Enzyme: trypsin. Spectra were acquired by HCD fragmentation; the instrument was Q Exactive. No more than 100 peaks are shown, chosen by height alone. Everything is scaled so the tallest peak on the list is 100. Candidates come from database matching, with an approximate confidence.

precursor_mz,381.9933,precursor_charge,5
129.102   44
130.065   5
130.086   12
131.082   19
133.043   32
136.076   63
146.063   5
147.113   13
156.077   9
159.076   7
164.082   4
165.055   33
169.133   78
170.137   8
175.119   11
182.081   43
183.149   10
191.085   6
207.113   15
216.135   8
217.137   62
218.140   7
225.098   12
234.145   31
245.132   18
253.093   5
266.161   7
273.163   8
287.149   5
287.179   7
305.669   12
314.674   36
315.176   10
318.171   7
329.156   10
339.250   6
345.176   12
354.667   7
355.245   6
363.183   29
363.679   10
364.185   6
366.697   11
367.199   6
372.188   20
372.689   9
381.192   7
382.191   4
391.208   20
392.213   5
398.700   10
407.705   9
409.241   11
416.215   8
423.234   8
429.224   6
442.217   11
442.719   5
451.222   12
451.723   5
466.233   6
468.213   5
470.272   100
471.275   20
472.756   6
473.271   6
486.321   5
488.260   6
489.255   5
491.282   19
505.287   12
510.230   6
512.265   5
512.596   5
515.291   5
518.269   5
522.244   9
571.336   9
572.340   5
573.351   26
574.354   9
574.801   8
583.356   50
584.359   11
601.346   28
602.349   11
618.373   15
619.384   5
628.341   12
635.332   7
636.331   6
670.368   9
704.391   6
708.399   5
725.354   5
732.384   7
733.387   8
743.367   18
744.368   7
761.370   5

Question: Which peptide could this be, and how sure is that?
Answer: LMSFRPIC(+57.02)SAN(+0.98)HKESK - 0.99

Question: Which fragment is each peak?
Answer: 129.102: y1-H2O; 130.086: y1-NH3; 133.043: imm C(cam); 147.113: y1; 216.135: y2-H2O; 217.137: a2; 218.140: a2 isotope; 234.145: y2; 245.132: b2; 305.669: y5-H2O++; 314.674: y5++; 315.176: y5++ isotope; 318.171: b5++; 345.176: y3-H2O; 363.183: y3; 364.185: y3 isotope; 366.697: b6++; 367.199: b6++ isotope; 372.188: y6++; 372.689: y6++ isotope; 391.208: SFR internal; 392.213: SFR internal isotope; 398.700: y7-H2O++; 407.705: y7++; 423.234: b7++; 442.217: y8-H2O++; 442.719: y8-H2O++ isotope; 451.222: y8++; 451.723: y8++ isotope; 473.271: y4-H2O; 488.260: SFRP internal; 491.282: y4; 510.230: N(+0.98)HKE internal; 628.341: y5; 635.332: b5; 636.331: b5 isotope; 704.391: a6; 725.354: y6-H2O; 732.384: b6; 743.367: y6; 744.368: y6 isotope